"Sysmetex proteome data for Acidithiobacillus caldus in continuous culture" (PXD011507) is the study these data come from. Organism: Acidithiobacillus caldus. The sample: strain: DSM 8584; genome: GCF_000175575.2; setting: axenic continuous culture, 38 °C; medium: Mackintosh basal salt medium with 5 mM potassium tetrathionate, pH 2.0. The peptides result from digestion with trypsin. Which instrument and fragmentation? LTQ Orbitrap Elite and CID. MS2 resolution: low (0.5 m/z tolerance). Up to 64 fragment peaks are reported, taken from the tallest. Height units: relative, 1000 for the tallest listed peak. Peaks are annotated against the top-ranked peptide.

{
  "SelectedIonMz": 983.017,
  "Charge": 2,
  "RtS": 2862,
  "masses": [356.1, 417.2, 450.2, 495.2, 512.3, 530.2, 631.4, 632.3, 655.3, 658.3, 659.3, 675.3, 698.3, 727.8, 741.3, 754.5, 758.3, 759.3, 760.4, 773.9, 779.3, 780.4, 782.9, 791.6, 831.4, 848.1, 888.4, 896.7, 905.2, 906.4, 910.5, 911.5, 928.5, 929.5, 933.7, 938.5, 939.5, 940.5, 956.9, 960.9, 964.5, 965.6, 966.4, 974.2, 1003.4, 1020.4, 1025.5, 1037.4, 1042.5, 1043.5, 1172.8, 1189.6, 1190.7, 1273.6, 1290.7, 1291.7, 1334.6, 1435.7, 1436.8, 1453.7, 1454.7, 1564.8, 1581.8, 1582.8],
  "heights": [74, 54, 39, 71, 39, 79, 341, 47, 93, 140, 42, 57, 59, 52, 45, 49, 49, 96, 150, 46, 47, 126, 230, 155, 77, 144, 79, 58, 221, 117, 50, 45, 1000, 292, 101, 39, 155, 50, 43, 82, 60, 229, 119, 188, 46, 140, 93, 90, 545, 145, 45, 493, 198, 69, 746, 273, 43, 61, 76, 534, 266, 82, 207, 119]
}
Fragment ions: 417.2: y3 +NKR, 530.2: y4 +I, 631.4: y5 +T, 760.4: y6 +E, 831.4: y7 +A, 928.5: y8 +P, 1042.5: y9 +N, 1189.6: y10 +F, 1290.7: y11 +T, 1453.7: y12 +Y, 1581.8: y13 +Q, 791.6: y13++, 848.1: y14++ +I, 905.2: y15++ +N, 933.7: y16++ +G, 675.3: b6, 1037.4: b9 +TFN, 1334.6: b12 +PAE, 910.5: y8-H2O, 1025.5: y9-NH3, 1273.6: y11-NH3, 1436.8: y12-NH3, 1564.8: y13-NH3, 495.2: b5-NH3, 658.3: b6-NH3, 758.3: b7-H2O, 759.3: b7-NH3, 1020.4: b9-NH3, 356.1: a4, 974.2: precursor-H2O++, 632.3: y5 iso1, 659.3: b6-NH3 iso1, 929.5: y8 iso1, 1043.5: y9 iso1, 1190.7: y10 iso1, 1291.7: y11 iso1, 1454.7: y12 iso1, 1582.8: y13 iso1
Best match: VGNIQYTFNPAETINKR
Conf.: near certain
Elemental formula: C87H137N25O27
Calculated mass: 1964.0116 Da
Bonds covered: 14 of 16
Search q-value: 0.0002
Neutral mass: 1964.019 Da
Order taken from the database: N15-R17